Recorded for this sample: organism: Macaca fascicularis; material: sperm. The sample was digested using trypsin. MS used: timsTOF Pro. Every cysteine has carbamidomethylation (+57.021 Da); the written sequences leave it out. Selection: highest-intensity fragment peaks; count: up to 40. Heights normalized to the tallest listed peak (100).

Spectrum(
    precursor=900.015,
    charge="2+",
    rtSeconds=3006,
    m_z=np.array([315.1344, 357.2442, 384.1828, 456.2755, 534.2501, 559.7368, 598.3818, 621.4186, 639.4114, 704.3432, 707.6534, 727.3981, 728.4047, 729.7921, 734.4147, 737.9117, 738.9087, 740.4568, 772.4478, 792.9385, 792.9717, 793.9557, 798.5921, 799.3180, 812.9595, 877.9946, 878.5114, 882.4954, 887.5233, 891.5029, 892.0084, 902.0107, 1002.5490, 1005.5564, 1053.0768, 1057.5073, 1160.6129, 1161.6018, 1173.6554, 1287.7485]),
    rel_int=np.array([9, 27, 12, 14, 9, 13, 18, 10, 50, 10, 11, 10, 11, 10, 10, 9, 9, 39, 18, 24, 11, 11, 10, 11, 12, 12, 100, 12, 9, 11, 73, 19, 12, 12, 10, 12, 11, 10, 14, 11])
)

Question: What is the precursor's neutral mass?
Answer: The neutral mass is 1798.015 Da, from (m/z − 1.00728) × 2.

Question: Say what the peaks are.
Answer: 357.24: y3+, 639.41: y6+, 740.46: y7+, 887.52: y8+, 1002.55: y9+, 1173.66: y10+, 456.28: b4+, 1160.61: b10+, 727.40: y13-H2O++, 891.50: prec-NH3++

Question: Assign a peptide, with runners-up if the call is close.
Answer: LTIQGLK[Carbamyl]DFTPGKPLK - probable, 90%

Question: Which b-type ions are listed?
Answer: b4 and b10.

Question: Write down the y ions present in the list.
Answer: y3, y6, y7, y8, y9 and y10.

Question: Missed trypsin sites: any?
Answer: Zero.